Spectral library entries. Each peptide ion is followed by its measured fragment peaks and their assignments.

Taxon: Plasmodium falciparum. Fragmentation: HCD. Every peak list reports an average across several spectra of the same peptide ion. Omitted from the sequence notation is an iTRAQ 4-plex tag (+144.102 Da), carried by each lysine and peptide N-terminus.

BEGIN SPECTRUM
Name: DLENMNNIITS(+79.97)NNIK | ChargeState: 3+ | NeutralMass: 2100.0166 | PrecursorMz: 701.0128
* 104.053: 0.125 = M immonium
* 110.071: 0.244
* 136.076: 0.471
* 145.109: 0.166 = intact tag
* 175.119: 0.088
* 184.072: 0.097
* 195.040: 0.044
* 199.072: 0.044
* 199.181: 0.051
* 200.139: 0.109 = internal NI-CO
* 201.124: 0.056
* 212.067: 0.112
* 215.139: 0.071 = internal IT
* 226.119: 0.056
* 228.135: 0.083 = internal NI
* 228.183: 0.095
* 229.093: 0.137 = internal NN
* 230.077: 0.074
* 244.093: 0.050 = internal EN
* 260.136: 0.153 = b1
* 281.089: 0.059
* 291.215: 1.000 = y1
* 301.200: 0.073
* 343.108: 0.047
* 348.238: 0.090
* 371.202: 0.048
* 373.221: 0.123 = b2
* 379.718: 0.139
* 381.154: 0.083
* 392.727: 0.100
* 401.730: 0.102 = y6-H3PO4++
* 404.299: 0.354 = y2
* 430.707: 0.069
* 471.194: 0.058
* 474.269: 0.050 = a3
* 479.708: 0.196
* 488.220: 0.365 = internal LENM
* 494.234: 0.057
* 501.317: 0.051 = y3-NH3
* 502.265: 0.363 = b3
* 513.739: 0.061
* 518.343: 0.150 = y3
* 544.763: 0.119
* 598.294: 0.050 = b4-H2O
* 616.307: 0.713 = b4
* 632.388: 0.136 = y4
* 684.379: 0.054
* 719.356: 0.094 = a5
* 741.404: 0.064
* 747.348: 0.346 = b5
* 758.430: 0.256
* 767.417: 0.062
* 784.445: 0.334
* 802.455: 0.457 = y6-H3PO4
* 861.391: 0.317 = b6
* 871.515: 0.077
* 897.529: 0.180
* 915.541: 0.193 = y7-H3PO4
* 930.409: 0.048
* 947.434: 0.071 = a7
* 958.407: 0.150 = b7-NH3
* 975.434: 0.697 = b7
* 1071.486: 0.082 = b8-NH3
* 1088.518: 0.242 = b8
END SPECTRUM
P(correct): 0.85
Not ruled out: DLENMNNIIT(+79.97)SNNIK	0.15

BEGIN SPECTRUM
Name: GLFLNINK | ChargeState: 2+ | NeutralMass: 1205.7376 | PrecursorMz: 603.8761
* 110.072: 0.215
* 136.076: 0.274
* 145.109: 0.519 = intact tag
* 145.113: 0.069
* 169.134: 0.069
* 174.135: 0.174 = a1
* 175.119: 0.086
* 183.113: 0.046
* 188.151: 0.054
* 200.140: 0.071 = internal LN-CO
* 202.131: 0.487 = b1
* 216.146: 0.100
* 228.135: 0.102 = internal LN
* 228.183: 0.151
* 230.199: 0.057
* 233.165: 0.073 = internal LF-CO
* 246.193: 0.055
* 258.194: 0.081
* 261.160: 0.081 = internal LF
* 287.220: 0.328 = a2
* 291.215: 1.000 = y1
* 301.200: 0.068
* 315.215: 0.591 = b2
* 318.182: 0.054
* 371.206: 0.036
* 373.221: 0.044
* 375.204: 0.106 = internal FLN
* 378.248: 0.054
* 387.250: 0.039 = y2-H2O
* 388.232: 0.193 = y2-NH3
* 388.268: 0.057
* 390.285: 0.050
* 402.248: 0.099
* 404.300: 0.122
* 406.262: 0.096
* 434.289: 0.480 = a3
* 443.274: 0.069
* 462.284: 0.832 = b3
* 488.286: 0.041 = internal LFLN
* 518.344: 0.391 = y3
* 528.328: 0.054
* 547.374: 0.133 = a4
* 575.369: 0.318 = b4
* 581.366: 0.061
* 594.872: 0.096 = precursor-H2O++
* 595.365: 0.341 = precursor-NH3++
* 614.372: 0.069 = y4-H2O
* 615.357: 0.148 = y4-NH3
* 633.389: 0.169
* 643.354: 0.054
* 661.417: 0.051 = a5
* 689.413: 0.489 = b5
* 728.445: 0.054 = y5-NH3
* 745.471: 0.483 = y5
* 756.443: 0.068
* 802.499: 0.162 = b6
* 875.514: 0.049 = y6-NH3
* 892.540: 0.317 = y6
* 916.539: 0.045 = b7
* 917.526: 0.052
* 934.550: 0.050
* 1005.625: 0.094 = y7
* 1045.620: 0.110
* 1062.651: 0.450
END SPECTRUM
P(correct): 0.99